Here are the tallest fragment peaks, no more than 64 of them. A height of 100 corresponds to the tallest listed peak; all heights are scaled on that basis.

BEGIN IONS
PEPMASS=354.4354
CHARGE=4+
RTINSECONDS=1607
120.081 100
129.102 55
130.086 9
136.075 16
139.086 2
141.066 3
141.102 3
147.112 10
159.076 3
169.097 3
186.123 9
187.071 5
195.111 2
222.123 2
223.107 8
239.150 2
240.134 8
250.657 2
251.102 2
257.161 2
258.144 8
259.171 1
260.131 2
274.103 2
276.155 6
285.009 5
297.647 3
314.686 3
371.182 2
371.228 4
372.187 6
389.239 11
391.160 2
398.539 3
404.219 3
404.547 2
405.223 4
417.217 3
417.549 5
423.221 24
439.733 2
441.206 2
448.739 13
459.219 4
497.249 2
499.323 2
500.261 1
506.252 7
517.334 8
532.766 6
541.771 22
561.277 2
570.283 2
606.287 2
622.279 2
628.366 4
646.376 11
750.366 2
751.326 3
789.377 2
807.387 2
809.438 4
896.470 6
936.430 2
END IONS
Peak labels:
mz,ion
147.112,y1
276.155,y2
389.239,y3
517.334,y4
259.171,y4 2+
646.376,y5
809.438,y6
405.223,y6 2+
896.470,y7
448.739,y7 2+
506.252,y8 2+
541.771,y9 2+
404.219,y10 3+
423.221,y11 3+
260.131,b5 2+
606.287,b6
129.102,y1-H2O
130.086,y1-NH3
258.144,y2-H2O
371.228,y3-H2O
499.323,y4-H2O
250.657,y4-NH3 2+
628.366,y5-H2O
314.686,y5-H2O 2+
439.733,y7-H2O 2+
497.249,y8-H2O 2+
532.766,y9-H2O 2+
159.076,internal AD-CO
186.123,internal GK
187.071,internal AD
223.107,internal SY-CO
251.102,internal SY
257.161,internal GKA
274.103,internal ADS
372.187,internal GKAD
120.081,imm(F)
136.075,imm(Y)
Proposed sequence: FGKADSYEKLEK (high)
Intensity explained: 84%
Cleavages seen: 11 of 11
Taxon: Homo sapiens
Neutral mass: 1413.712 Da
Order not fixed by the main ion series: none

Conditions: The sample analysed here came from Homo sapiens. Enzyme: trypsin. Fragmentation by HCD.